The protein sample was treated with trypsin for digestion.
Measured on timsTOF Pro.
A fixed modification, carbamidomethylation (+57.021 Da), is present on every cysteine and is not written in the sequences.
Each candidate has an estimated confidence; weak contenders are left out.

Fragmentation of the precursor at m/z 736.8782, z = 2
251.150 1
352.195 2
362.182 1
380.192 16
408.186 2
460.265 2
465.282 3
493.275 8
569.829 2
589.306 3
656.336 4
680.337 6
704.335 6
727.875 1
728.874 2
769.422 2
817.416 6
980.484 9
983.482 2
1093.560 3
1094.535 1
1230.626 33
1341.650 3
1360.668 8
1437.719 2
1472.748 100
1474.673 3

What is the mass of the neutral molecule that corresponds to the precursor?
M = (m/z − 1.00728) × 2 = 1471.742 Da.

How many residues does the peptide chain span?
Residues: 11.

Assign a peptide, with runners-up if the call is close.
IEHLYLDEWVR, probability 0.99

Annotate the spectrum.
[(251.150, "internal HL"), (352.195, "a3+"), (362.182, "b3-H2O+"), (380.192, "b3+"), (460.265, "y3+"), (465.282, "a4+"), (493.275, "b4+"), (589.306, "y4+"), (656.336, "b5+"), (680.337, "y10++"), (704.335, "y5+"), (727.875, "precursor-H2O++"), (769.422, "b6+"), (817.416, "y6+"), (980.484, "y7+"), (1093.560, "y8+"), (1230.626, "y9+"), (1341.650, "y10-H2O+"), (1472.748, "precursor+")]

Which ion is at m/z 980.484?
At m/z 980.484: y7+, corresponding to the last 7 residues (YLDEWVR), charge 1+.

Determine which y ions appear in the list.
y3, y4, y5, y6, y7, y8, y9 and y10.